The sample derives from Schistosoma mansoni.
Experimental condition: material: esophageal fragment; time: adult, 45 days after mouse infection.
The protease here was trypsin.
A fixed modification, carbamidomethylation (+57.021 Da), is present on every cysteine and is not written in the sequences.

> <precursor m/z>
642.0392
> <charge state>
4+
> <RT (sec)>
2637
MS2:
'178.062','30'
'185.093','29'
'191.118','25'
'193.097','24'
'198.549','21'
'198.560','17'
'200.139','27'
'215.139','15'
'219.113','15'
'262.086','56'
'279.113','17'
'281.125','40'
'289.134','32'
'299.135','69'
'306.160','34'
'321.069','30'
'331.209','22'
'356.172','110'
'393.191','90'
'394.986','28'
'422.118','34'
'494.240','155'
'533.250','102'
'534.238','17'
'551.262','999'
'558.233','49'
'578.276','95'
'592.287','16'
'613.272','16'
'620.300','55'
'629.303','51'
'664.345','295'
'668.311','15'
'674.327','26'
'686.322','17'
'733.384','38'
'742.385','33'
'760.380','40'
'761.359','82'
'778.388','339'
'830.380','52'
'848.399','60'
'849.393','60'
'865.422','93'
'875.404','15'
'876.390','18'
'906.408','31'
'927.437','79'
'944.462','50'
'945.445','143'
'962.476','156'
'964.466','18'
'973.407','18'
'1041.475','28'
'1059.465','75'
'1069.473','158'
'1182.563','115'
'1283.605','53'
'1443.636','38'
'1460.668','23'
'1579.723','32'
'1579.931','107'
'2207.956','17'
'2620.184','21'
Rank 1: FAHSDKYGYITCCPSNLGTSMR, 0.99
Modified residues: only the fixed ones
Formula: C109H165N31O35S3
Monoisotopic mass: 2564.1246 Da
Share of listed intensity explained: 79%
Fragment matches: 185.093 = internal PS, 191.118 = a2, 215.139 = internal IT, 219.113 = b2, 262.086 = internal TC, 281.125 = internal PSN-H2O, 289.134 = y2-NH3, 299.135 = internal PSN, 306.160 = y2, 321.069 = internal CC, 356.172 = b3, 393.191 = y3, 422.118 = internal TCC, 494.240 = y4, 533.250 = y5-H2O, 534.238 = y5-NH3, 551.262 = y5, 558.233 = b5, 664.345 = y6, 668.311 = b6-H2O, 686.322 = b6, 760.380 = y7-H2O, 761.359 = y7-NH3, 778.388 = y7, 848.399 = y8-NH3, 849.393 = b7, 865.422 = y8, 906.408 = b8, 944.462 = y9-H2O, 945.445 = y9-NH3, 962.476 = y9, 1041.475 = a9, 1069.473 = b9, 1182.563 = b10, 1283.605 = b11, 1443.636 = b12